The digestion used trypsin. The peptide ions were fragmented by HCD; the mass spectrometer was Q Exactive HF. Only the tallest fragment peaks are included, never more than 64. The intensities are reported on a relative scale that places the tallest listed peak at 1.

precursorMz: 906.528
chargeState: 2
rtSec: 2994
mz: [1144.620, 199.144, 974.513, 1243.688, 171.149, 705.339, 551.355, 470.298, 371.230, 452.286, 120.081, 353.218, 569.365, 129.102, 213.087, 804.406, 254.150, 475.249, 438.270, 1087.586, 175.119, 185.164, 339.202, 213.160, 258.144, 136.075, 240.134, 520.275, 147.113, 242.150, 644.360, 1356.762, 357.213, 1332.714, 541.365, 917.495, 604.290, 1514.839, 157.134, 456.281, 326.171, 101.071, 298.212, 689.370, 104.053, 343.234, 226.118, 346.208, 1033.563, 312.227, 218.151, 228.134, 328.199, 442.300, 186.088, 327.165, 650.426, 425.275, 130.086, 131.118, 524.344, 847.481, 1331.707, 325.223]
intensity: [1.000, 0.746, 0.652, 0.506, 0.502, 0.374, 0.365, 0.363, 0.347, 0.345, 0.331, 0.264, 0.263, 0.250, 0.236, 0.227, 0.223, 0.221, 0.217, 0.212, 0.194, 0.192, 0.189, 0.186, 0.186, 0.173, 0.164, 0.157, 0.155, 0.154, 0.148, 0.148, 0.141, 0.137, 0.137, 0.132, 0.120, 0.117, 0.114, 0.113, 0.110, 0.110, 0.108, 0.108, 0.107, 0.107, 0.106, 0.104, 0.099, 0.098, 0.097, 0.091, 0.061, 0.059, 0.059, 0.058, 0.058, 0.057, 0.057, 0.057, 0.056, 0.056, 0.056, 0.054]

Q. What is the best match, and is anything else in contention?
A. VVVGTLVGLGLVTEEQAK
P(correct): 99%

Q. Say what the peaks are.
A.
147.11 y1
218.15 y2
346.21 y3
475.25 y4
604.29 y5
705.34 y6
804.41 y7
917.50 y8
974.51 y9
1144.62 y11
1243.69 y12
1356.76 y13
1514.84 y15
199.14 b2
298.21 b3
456.28 b5
569.37 b6
129.10 y1-H2O
130.09 y1-NH3
328.20 y3-H2O
438.27 b5-H2O
551.36 b6-H2O
650.43 b7-H2O
171.15 a2
185.16 int. LV-CO
213.16 int. LV
228.13 int. GLG
240.13 int. VGT-H2O
258.14 int. VGT
357.21 int. VVGT
371.23 int. VGTL
101.07 Imm-Q